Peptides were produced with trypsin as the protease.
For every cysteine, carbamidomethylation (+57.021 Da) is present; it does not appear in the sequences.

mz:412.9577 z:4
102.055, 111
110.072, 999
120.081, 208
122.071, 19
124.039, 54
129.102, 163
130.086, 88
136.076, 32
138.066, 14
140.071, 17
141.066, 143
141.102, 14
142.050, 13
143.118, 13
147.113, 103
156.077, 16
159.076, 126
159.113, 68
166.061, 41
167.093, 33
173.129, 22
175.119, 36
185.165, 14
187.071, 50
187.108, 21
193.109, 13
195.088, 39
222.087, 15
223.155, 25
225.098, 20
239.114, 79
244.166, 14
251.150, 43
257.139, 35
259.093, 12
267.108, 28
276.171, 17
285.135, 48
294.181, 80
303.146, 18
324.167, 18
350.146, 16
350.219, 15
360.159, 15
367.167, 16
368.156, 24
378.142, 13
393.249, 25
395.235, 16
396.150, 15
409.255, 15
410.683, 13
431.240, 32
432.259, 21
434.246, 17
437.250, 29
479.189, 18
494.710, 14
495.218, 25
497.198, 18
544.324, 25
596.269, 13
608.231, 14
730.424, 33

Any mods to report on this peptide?
The answer is no.

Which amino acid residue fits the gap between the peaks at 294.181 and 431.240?
The gap is 137.059, which matches histidine (H), residue mass 137.059.

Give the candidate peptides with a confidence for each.
GETHEEVHSVLHFK
How sure: 99%

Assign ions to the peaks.
110.072 is immonium H; 120.081 is immonium F; 129.102 is y1-H2O; 159.076 is a2; 102.055 is immonium E; 147.113 is y1; 130.086 is y1-NH3; 294.181 is y2; 239.114 is int TH; 159.113 is int SV-CO; 187.071 is b2; 285.135 is int HF; 251.150 is int LH; 257.139 is int HF-CO; 730.424 is y6; 431.240 is y3; 437.250 is int HSVL; 267.108 is int HE; 495.218 is int HEEV; 544.324 is y4; 223.155 is int LH-CO; 368.156 is int ETH; 187.108 is int SV; 225.098 is int HS; 497.198 is int ETHE; 324.167 is int VHS; 434.246 is y7 2+; 276.171 is y2-H2O; 350.146 is int ETH-H2O; 350.219 is int VLH; 396.150 is int HEE; 494.710 is b9-H2O 2+; 378.142 is int HEE-H2O; 259.093 is int EE

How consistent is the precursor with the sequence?
m/z (calc) = 412.9574; error = +0.7 ppm.